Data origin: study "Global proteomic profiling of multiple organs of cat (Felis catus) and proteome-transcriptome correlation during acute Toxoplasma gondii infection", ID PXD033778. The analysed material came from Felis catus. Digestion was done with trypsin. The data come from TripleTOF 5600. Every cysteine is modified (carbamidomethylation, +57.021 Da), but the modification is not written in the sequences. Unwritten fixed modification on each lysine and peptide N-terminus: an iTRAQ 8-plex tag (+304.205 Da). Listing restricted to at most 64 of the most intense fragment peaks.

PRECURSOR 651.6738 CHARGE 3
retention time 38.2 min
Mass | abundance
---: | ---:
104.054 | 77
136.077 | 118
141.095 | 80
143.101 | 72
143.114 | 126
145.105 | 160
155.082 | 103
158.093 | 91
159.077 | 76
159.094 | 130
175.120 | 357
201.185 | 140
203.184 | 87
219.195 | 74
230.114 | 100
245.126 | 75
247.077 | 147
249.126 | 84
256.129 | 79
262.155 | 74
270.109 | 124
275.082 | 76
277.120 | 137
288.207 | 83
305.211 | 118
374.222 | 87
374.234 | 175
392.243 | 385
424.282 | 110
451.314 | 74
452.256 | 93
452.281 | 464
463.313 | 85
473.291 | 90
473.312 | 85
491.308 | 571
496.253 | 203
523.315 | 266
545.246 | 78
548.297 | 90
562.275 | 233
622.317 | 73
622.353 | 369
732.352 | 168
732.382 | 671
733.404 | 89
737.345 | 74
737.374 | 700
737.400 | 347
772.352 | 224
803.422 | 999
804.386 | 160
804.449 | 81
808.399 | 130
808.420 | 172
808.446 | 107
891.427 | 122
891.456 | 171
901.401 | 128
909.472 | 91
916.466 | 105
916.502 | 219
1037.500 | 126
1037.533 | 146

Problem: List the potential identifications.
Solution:
- SVMDATQIAGLNCLR [very strong, 99%]

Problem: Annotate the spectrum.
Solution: immonium M = 104.054, y_1-NH3 = 158.093, y_1 = 175.120, int(TQ) = 230.114, int(MD) = 247.077, int(NC) = 275.082, y_2 = 288.207, cleaved tag = 305.211, b_1 = 392.243, a_2 = 463.313, b_2 = 491.308, y_4-NH3 = 545.246, y_4 = 562.275, b_3 = 622.353, y_6 = 732.382, b_4 = 737.374, y_7 = 803.422, b_5 = 808.420, b_6-H2O = 891.456, b_6 = 909.472, y_8 = 916.502, b_7 = 1037.533

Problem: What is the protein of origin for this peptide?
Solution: Heat shock 70 kDa protein 4 (HSPA4, A0ABI7ZTF3), residues 155 to 169.

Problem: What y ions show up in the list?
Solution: y1, y2, y4, y6, y7 and y8.

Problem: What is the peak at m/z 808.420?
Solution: Peak at m/z 808.420, assigned b_5: the first 5 residues (SVMDA), charge 1+.